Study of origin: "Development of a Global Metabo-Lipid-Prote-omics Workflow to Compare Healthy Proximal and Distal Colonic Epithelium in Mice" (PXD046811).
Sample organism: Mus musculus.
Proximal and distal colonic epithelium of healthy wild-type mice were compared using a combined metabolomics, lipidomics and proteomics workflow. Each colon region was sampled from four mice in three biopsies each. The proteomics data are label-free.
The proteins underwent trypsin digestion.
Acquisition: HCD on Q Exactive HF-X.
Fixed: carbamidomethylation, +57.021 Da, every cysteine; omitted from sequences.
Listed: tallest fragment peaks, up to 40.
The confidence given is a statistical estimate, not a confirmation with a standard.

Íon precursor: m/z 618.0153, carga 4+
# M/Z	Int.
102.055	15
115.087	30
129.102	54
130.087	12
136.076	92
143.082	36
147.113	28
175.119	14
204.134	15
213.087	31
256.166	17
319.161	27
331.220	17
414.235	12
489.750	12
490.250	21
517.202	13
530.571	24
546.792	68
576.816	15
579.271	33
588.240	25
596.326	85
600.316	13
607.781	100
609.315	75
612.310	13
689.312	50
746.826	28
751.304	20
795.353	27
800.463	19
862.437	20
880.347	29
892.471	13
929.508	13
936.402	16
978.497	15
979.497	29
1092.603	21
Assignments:
175.12  y1
331.22  y2
609.32  y4
579.27  y10^2
607.78  y11^2
689.31  y12^2
746.83  y13^2
795.35  y14^2
530.57  y14^3
517.20  b4
588.24  b5
751.30  b6
880.35  b7
213.09  int(PD)
102.06  E immonium
136.08  Y immonium
What it could be:
1) SYHEAYEPDYGGGYSPSYDRR: 99%
Elemental formula: C109H145N29O38; Monoisotopic mass: 2468.0305 Da; Error: +0.6 ppm; Share of listed intensity explained: 49%; Bonds covered: 11 of 20; Protein: Tight junction protein 2 (Tjp2, Q9Z0U1); Residues: 225-245